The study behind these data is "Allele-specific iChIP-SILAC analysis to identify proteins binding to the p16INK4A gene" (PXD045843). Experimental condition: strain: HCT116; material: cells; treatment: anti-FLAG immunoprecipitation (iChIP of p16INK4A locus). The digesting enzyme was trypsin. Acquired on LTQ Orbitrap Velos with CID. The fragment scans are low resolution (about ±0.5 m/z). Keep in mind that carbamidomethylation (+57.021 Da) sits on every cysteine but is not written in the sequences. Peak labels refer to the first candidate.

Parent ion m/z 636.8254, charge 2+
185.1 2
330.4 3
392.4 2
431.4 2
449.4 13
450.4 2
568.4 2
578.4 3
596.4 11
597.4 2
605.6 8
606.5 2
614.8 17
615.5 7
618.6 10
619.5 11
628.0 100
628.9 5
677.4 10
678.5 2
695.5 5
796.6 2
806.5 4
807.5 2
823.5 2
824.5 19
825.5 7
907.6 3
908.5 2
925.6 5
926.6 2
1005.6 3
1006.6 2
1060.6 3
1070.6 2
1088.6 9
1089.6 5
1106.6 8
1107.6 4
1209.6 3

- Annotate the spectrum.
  [(677.4, "y5+"), (1005.6, "y8+"), (1106.6, "y9+"), (596.4, "b5+"), (695.5, "b6+"), (824.5, "b7+"), (925.6, "b8+"), (1088.6, "b9+"), (431.4, "y3-H2O+"), (907.6, "b8-H2O+"), (1070.6, "b9-H2O+"), (568.4, "a5+"), (796.6, "a7+"), (1060.6, "a9+"), (449.4, "y3+ or b4-H2O+"), (628.0, "prec-H2O++"), (597.4, "b5+ isotope"), (825.5, "b7+ isotope"), (926.6, "b8+ isotope"), (1006.6, "y8+ isotope"), (1107.6, "y9+ isotope")]

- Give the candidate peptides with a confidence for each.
  R[+10.0083]TAQEVETYR[+10.0083] (very strong, 99%)